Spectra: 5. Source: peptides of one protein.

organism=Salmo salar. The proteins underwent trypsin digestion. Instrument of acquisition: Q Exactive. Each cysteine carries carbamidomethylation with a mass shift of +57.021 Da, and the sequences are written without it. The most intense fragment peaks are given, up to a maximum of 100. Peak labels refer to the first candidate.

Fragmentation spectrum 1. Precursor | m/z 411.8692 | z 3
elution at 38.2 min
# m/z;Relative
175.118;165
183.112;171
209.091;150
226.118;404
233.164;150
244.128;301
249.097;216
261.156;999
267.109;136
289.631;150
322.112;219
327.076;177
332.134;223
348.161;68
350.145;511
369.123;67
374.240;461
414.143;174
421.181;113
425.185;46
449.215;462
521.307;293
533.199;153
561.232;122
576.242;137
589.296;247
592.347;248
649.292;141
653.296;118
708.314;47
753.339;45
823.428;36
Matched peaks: 261.156 = y2 +NK, 374.240 = y3 +I, 521.307 = y4 +F, 592.347 = y5 +A, 414.143 = b3 +M(+15.99)EH, 244.128 = y2-NH3, 350.145 = b3-CH4SO, 449.215 = b4-CH4SO, 649.292 = b6-CH4SO
Assignment: M(+15.99)EHVEAFINK
Est. probability: 99%

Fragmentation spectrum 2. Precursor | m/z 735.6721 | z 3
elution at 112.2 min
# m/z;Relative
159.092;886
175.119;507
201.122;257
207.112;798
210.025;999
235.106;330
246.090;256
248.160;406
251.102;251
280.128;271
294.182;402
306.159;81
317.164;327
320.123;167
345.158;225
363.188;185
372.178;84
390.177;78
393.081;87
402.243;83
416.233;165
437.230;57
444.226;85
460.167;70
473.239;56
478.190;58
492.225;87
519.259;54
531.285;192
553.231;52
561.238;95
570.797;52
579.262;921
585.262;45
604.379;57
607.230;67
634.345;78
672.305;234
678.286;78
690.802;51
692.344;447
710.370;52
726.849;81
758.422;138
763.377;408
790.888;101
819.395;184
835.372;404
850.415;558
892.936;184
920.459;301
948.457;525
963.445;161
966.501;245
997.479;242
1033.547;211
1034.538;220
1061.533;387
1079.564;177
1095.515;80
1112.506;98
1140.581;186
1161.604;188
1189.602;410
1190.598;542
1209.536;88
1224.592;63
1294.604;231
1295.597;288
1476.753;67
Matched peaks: 248.160 = y2 +TK, 363.188 = y3 +D, 492.225 = y4 +E, 579.262 = y5 +S, 692.344 = y6 +I, 763.377 = y7 +A, 850.415 = y8 +S, 997.479 = y9 +F, 1112.506 = y10 +D, 246.090 = b3 +GMG, 345.158 = b4 +V, 444.226 = b5 +V, 317.164 = a4, 416.233 = a5, 320.123 = int. FGD
Assignment: GMGVVSAFGDTADFSAISEDTK
Est. probability: 99%

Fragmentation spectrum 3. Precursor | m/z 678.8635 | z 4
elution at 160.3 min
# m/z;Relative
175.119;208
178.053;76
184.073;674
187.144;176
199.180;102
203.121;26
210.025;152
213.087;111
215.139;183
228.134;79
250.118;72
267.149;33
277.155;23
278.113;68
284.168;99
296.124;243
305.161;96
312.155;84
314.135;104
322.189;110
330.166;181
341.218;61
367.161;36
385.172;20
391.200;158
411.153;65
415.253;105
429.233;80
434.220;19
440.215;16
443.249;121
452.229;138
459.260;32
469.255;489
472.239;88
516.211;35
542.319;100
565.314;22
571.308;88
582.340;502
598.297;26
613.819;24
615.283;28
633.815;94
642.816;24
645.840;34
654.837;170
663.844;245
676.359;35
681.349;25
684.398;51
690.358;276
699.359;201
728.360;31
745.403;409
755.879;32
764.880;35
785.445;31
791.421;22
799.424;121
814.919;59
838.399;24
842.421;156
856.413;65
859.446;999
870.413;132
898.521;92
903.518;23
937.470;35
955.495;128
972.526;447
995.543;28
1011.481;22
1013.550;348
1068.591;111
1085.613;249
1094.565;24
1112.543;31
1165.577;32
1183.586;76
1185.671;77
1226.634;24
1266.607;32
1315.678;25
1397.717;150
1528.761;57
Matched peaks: 175.119 = y1 +R, 322.189 = y2 +F, 469.255 = y3 +F, 582.340 = y4 +I, 745.403 = y5 +Y, 859.446 = y6 +N, 972.526 = y7 +I, 1085.613 = y8 +L, 215.139 = b2 +IT, 330.166 = b3 +D, 443.249 = b4 +I, 542.319 = b5 +V, 785.445 = b7 +KD, 898.521 = b8 +L, 1013.550 = b9 +D, 663.844 = b12^2 +PDT, 1397.717 = b13 +A, 699.359 = b13^2, 1528.761 = b14 +M, 764.880 = b14^2, 305.161 = y2-NH3, 452.229 = y3-NH3, 565.314 = y4-NH3, 842.421 = y6-NH3, 955.495 = y7-NH3, 1068.591 = y8-NH3, 312.155 = b3-H2O, 995.543 = b9-H2O, 654.837 = b12-H2O^2, 690.358 = b13-H2O^2, 755.879 = b14-H2O^2, 187.144 = a2, 415.253 = a4, 213.087 = int. DP, 228.134 = int. IN, 250.118 = int. NY-CO, 277.155 = int. YI, 278.113 = int. NY, 296.124 = int. PDT-H2O, 314.135 = int. PDT, 341.218 = int. LIN, 385.172 = int. PDTA, 391.200 = int. INY, 429.233 = int. TDIV, 472.239 = int. KDLD, 516.211 = int. PDTAM, 615.283 = int. PDTAMV
Assignment: ITDIVKDLDPDTAMVLINYIFFR
Est. probability: 99%

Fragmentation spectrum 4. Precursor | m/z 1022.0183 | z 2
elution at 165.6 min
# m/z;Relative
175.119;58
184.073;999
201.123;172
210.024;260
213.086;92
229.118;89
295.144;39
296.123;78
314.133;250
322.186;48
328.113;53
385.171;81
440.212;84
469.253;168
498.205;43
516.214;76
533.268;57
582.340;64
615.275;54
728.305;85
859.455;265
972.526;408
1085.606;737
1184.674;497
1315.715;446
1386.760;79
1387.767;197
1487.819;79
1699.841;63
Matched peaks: 175.119 = y1 +R, 322.186 = y2 +F, 469.253 = y3 +F, 582.340 = y4 +I, 859.455 = y6 +NY, 972.526 = y7 +I, 1085.606 = y8 +L, 1184.674 = y9 +V, 1315.715 = y10 +M, 1386.760 = y11 +A, 1487.819 = y12 +T, 229.118 = b2 +DL, 728.305 = b7, 201.123 = a2, 213.086 = int. DP, 295.144 = int. FF, 296.123 = int. PDT-H2O, 314.133 = int. PDT, 328.113 = int. DPD, 385.171 = int. PDTA, 516.214 = int. PDTAM, 615.275 = int. PDTAMV
Assignment: DLDPDTAMVLINYIFFR
Est. probability: 99%

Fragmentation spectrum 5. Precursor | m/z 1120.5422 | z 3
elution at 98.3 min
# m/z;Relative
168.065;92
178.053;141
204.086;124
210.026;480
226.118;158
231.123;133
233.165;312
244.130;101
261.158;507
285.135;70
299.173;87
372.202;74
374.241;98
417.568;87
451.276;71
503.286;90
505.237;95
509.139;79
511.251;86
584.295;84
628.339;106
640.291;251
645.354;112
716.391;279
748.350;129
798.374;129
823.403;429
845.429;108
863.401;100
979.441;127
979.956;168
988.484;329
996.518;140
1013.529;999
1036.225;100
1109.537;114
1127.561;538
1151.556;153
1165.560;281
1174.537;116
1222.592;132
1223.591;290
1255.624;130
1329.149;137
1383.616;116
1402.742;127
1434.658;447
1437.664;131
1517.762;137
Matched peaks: 374.241 = y3 +INK, 503.286 = y4 +E, 645.354 = y6 +AA, 716.391 = y7 +A, 845.429 = y8 +E, 1013.529 = y10 +PA, 1127.561 = y11 +N, 628.339 = y12^2 +K, 1402.742 = y13 +F, 1517.762 = y14 +D, 261.158 = b2 +FL, 505.237 = b4 +ED, 988.484 = b8, 1151.556 = b9 +Y, 1222.592 = b10 +A, 748.350 = b13^2 +SEG, 979.441 = b17^2, 244.130 = y2-NH3, 996.518 = y10-NH3, 1109.537 = y11-H2O, 823.403 = b7-H2O, 863.401 = b15-H2O^2, 1165.560 = b20-NH3^2, 233.165 = a2, 285.135 = int. HF, 511.251 = int. PAEAAA
Assignment: FLEDAKHFYASEGFTVDFKNPAEAAAEINK
Est. probability: 99%

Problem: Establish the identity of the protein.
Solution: Alpha-1-antitrypsin homolog (LOC106608112, A0A1S3SAE4).

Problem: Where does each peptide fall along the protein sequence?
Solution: FLEDAKHFYASEGFTVDFKNPAEAAAEINK (162-191), ITDIVKDLDPDTAMVLINYIFFR (201-223), DLDPDTAMVLINYIFFR (207-223), MEHVEAFINK (292-301), GMGVVSAFGDTADFSAISEDTK (337-358).

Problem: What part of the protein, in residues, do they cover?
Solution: They account for 85 of the protein's 426 residues (20%).